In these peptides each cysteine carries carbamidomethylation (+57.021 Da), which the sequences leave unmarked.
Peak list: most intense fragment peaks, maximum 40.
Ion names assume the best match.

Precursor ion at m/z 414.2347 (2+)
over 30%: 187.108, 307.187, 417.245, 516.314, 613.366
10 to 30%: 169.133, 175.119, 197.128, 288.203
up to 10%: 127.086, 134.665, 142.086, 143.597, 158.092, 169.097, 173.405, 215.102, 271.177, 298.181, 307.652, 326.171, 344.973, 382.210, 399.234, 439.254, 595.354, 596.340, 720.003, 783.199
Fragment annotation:
158.092  y1-NH3
169.133  internal-VP-CO
175.119  y1
187.108  a2
197.128  internal-VP
215.102  b2
271.177  y2-NH3
288.203  y2
298.181  y5-H2O²⁺
307.187  y5²⁺
326.171  internal-PVE
399.234  y3-H2O
417.245  y3
439.254  internal-PVEL
516.314  y4
595.354  y5-H2O
596.340  y5-NH3
613.366  y5
Proposed sequence: DVPVELR, 99%
Modified residues: none; Elemental formula: C36H62N10O12; Theoretical neutral mass: 826.4549 Da; Bonds covered: 5 of 6; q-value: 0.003; Source protein: Malate dehydrogenase (mdh, A0A0D8FV66); Peptide ends: one end was not made by the enzyme

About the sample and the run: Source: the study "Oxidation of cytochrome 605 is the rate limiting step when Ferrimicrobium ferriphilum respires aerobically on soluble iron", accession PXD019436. This sample is of Ferrimicrobium acidiphilum DSM 19497 origin. Sample conditions: strain: DSM 19497; material: cells. Proteins were digested with trypsin. Instrument: Orbitrap Fusion, HCD.